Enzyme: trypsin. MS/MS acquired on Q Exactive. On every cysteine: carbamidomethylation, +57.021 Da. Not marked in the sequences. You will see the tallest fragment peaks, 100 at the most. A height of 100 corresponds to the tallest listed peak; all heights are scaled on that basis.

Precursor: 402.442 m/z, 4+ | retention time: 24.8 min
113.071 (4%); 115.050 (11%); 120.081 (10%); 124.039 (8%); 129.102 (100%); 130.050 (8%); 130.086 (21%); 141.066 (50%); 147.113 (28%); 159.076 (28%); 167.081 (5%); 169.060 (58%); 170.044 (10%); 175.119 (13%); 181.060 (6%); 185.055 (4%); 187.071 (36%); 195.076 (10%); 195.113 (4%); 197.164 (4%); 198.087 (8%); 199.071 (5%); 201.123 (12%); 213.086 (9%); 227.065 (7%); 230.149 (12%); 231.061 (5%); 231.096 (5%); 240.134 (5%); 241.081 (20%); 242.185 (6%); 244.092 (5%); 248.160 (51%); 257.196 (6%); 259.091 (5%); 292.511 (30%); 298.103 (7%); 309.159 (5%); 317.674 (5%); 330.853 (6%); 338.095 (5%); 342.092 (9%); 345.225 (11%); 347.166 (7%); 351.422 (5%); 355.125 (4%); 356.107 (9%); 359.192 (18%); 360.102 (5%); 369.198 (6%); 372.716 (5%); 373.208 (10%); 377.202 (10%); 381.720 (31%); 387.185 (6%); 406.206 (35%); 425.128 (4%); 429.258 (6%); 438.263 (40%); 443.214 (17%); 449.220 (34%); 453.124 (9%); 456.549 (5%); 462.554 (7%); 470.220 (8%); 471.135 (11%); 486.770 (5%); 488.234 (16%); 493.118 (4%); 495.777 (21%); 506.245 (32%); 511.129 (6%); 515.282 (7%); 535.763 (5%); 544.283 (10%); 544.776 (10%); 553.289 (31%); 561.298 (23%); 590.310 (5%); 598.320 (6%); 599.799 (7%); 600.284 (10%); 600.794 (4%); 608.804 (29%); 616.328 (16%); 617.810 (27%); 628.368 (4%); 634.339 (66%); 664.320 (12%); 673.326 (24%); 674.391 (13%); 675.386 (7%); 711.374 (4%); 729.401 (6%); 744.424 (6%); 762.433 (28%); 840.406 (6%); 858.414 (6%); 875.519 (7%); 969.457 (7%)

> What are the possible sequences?
EGGEEDDLKKEETK
Match probability: 99%
Alternative assignments: none in contention

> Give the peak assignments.
- y1, 147.113
- y2, 248.160
- y3, 377.202
- y4, 506.245
- y5, 634.339
- y5++, 317.674
- y6, 762.433
- y6++, 381.720
- y7, 875.519
- y7++, 438.263
- y7+++, 292.511
- y8++, 495.777
- y8+++, 330.853
- y9++, 553.289
- y9+++, 369.198
- y10++, 617.810
- b2, 187.071
- b3, 244.092
- y1-H2O, 129.102
- y1-NH3, 130.086
- y2-H2O, 230.149
- y3-H2O, 359.192
- y4-H2O, 488.234
- y5-H2O, 616.328
- y5-NH3++, 309.159
- y6-H2O, 744.424
- y6-H2O++, 372.716
- y6-NH3++, 373.208
- y7-H2O++, 429.258
- y8-H2O++, 486.770
- y9-H2O++, 544.283
- y9-NH3++, 544.776
- y10-H2O++, 608.804
- y11-H2O++, 673.326
- b2-H2O, 169.060
- b4-H2O, 355.125
- a2, 159.076
- internal GG, 115.050
- internal ET-H2O, 213.086
- internal DD, 231.061
- internal ET, 231.096
- internal EE-H2O, 241.081
- internal LK, 242.185
- internal KK, 257.196
- internal EE, 259.091
- internal EDD-H2O, 342.092
- internal EDD, 360.102
- internal KEE, 387.185
- internal KKEE, 515.282

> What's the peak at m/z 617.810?
m/z 617.810 is due to y10++, that is, the last 10 residues (EDDLKKEETK), charge 2+.